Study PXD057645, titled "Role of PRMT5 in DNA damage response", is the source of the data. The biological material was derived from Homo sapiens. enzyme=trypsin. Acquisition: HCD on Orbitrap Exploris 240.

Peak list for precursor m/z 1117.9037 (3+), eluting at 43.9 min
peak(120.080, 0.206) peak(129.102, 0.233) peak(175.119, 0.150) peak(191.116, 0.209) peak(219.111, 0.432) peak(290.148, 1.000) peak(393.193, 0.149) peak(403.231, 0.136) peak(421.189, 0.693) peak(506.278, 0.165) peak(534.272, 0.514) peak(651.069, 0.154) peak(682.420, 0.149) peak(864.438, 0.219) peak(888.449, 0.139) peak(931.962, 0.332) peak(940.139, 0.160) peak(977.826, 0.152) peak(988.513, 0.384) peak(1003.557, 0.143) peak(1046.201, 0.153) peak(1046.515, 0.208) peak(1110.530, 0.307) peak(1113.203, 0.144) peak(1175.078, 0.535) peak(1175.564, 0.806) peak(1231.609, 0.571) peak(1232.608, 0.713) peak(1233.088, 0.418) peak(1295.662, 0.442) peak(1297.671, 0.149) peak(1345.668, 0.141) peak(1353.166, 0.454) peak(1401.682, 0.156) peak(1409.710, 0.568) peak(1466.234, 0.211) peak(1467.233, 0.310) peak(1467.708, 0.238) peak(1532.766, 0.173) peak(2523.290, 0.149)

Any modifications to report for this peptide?
No.

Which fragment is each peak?
175.12 [y1 +R]; 682.42 [y6]; 888.45 [y17 2+]; 931.96 [y18 2+ +S]; 988.51 [y19 2+ +I]; 1110.53 [y21 2+ +ED]; 1175.08 [y22 2+ +E]; 1231.61 [y23 2+ +L]; 1295.66 [y24 2+ +K]; 1353.17 [y25 2+ +D]; 1409.71 [y26 2+ +I]; 1466.23 [y27 2+ +I]; 219.11 [b2 +AF]; 290.15 [b3 +A]; 421.19 [b4 +M]; 534.27 [b5 +I]; 1003.56 [b9]; 1532.77 [b29 2+]; 191.12 [a2]; 393.19 [a4]; 506.28 [a5]; 120.08 [imm F]

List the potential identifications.
AFAMIIDKLEEDISSSMTNSTAASRPPVTLR (99%)

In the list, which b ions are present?
b2, b3, b4, b5, b9 and b29.

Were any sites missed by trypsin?
Total missed: 1 (after K8).

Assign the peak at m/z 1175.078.
Ion: y22 2+. m/z: 1175.078. Corresponds to the last 22 residues (EEDISSSMTNSTAASRPPVTLR), charge 2+.